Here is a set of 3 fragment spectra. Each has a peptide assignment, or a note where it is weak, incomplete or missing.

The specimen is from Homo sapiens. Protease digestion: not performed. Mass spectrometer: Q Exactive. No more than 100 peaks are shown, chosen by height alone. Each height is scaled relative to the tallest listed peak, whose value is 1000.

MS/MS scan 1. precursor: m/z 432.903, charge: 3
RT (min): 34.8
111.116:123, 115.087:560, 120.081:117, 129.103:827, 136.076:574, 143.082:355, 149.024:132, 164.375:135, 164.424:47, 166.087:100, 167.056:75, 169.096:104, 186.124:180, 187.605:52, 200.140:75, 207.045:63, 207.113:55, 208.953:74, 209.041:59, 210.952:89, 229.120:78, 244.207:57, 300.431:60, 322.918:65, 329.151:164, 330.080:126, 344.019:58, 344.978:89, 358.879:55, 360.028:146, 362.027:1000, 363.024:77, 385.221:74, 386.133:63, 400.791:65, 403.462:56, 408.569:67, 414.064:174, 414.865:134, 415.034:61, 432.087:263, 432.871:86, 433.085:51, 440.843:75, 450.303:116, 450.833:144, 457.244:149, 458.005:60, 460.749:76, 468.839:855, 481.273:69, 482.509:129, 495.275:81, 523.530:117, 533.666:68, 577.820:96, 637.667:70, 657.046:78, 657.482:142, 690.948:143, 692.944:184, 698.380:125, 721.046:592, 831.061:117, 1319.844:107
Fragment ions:
115.087	a2
120.081	F immonium
136.076	Y immonium
143.082	b2
166.087	y1
186.124	a3
329.151	y2
385.221	b8++
457.244	y3
577.820	y10++
Proposed peptides:
#1 AAAGKQELAKYF | strong, 90%
Protein: Somatostatin (SST, P61278)
Residues the ladder does not order: A3-L8

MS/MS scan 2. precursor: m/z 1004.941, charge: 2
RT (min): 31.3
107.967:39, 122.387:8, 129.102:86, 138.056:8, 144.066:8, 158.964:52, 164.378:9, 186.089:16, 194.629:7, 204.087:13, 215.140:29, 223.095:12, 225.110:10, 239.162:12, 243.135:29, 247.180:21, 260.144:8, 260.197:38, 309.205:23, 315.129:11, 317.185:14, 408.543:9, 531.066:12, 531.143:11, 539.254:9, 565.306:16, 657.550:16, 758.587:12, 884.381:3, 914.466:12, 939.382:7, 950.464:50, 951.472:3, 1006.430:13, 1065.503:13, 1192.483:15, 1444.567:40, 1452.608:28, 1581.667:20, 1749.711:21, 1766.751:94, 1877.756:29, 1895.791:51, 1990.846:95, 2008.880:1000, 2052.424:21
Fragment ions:
215.140	a2
243.135	b2
260.197	y2
315.129	internal EGQ
539.254	b5-H2O
565.306	y5
939.382	b16++
950.464	y8
951.472	y8 iso1
1065.503	y9
1444.567	b12
1452.608	y12
1581.667	y13
1749.711	b15
1766.751	y15
1877.756	b16
1895.791	y16
2008.880	p
Proposed peptides:
#1 LEGQEEEEDNRDSSMKL | very strong, 99%
Protein: Chromogranin-A (CHGA, P10645)
Residues the ladder does not order: G3-Q4, N10-D12, S13-M15

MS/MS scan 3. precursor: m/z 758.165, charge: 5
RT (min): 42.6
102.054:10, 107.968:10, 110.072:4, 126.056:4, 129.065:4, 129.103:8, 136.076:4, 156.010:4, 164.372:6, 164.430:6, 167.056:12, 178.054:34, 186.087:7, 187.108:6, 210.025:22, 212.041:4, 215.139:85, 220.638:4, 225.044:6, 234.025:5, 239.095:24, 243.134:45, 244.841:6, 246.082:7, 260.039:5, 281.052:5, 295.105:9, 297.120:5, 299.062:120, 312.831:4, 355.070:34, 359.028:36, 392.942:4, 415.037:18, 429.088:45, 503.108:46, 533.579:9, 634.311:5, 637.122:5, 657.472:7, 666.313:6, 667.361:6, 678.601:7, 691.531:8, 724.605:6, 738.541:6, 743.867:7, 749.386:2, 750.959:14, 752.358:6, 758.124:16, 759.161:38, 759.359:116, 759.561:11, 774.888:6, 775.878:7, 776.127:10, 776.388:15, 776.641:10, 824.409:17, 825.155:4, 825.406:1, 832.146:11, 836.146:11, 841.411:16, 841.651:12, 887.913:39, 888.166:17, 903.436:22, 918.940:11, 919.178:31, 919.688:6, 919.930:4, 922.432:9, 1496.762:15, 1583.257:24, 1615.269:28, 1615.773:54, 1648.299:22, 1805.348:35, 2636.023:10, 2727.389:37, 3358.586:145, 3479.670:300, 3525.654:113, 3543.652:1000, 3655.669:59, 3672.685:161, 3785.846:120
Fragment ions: no ion series assigned
Proposed peptides: unidentified